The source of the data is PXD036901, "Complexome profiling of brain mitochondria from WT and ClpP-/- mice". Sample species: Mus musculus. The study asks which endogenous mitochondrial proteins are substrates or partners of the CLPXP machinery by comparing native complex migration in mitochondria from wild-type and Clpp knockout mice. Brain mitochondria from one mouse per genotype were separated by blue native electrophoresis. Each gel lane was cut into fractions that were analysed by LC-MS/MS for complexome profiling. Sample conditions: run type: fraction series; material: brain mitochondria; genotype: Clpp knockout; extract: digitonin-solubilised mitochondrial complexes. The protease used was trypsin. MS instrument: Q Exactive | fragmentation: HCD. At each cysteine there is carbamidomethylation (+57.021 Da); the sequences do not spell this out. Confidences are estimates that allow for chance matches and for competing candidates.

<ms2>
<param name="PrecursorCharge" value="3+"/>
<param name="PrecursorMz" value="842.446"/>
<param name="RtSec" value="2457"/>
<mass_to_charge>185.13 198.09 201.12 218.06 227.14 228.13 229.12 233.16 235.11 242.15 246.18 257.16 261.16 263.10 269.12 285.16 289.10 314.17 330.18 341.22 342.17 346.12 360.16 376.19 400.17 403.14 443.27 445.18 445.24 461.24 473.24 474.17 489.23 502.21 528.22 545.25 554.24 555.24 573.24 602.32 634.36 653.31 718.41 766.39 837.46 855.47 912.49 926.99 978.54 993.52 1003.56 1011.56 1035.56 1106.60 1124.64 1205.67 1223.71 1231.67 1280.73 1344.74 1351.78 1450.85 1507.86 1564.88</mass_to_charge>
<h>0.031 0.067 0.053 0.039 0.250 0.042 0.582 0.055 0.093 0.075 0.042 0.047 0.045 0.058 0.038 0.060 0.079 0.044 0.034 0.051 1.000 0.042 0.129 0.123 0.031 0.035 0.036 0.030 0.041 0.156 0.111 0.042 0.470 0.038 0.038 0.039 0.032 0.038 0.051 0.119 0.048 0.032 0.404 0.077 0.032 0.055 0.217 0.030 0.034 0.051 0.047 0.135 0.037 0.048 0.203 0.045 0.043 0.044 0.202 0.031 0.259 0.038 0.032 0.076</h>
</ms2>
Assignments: {"246.18": "y_2+ +VK", "718.41": "y_6+", "855.47": "y_7+ +H", "912.49": "y_8+ +G", "1011.56": "y_9+ +V", "1124.64": "y_10+ +I", "1223.71": "y_11+ +V", "1280.73": "y_12+ +G", "1351.78": "y_13+ +A", "1450.85": "y_14+ +V", "1507.86": "y_15+ +G", "1564.88": "y_16+ +G", "926.99": "y_19++ +GCA", "227.14": "b_2+ +[+42.0106]-AL", "342.17": "b_3+ +D", "489.23": "b_4+ +F", "602.32": "b_5+ +L", "837.46": "y_7-H2O+", "314.17": "a_3+", "461.24": "a_4+", "185.13": "internal LA", "201.12": "internal LD-CO", "218.06": "internal GC", "228.13": "internal GVA", "229.12": "internal LD", "233.16": "internal FL-CO", "235.11": "internal DF-CO", "242.15": "internal LAG", "261.16": "internal FL", "263.10": "internal DF", "285.16": "internal AGGV", "289.10": "internal AGC", "341.22": "internal AGVI", "346.12": "internal GCAG", "360.16": "internal PFD", "376.19": "internal LDF", "473.24": "internal PFDI"}
What it could be:
1. [+42.0106]-ALDFLAGCAGGVAGVIVGHPFDIVK: very strong, 99%
Elemental formula: C116H181N29O32S | Calculated monoisotopic mass: 2524.3148 Da | Backbone bonds with an ion: 17 of 24 | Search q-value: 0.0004 | Protein: Mitochondrial basic amino acids transporter (Slc25a29, Q8BL03) | Residues whose order the peaks leave open: A1-L2, G7-A9, P20-I23, V24-K25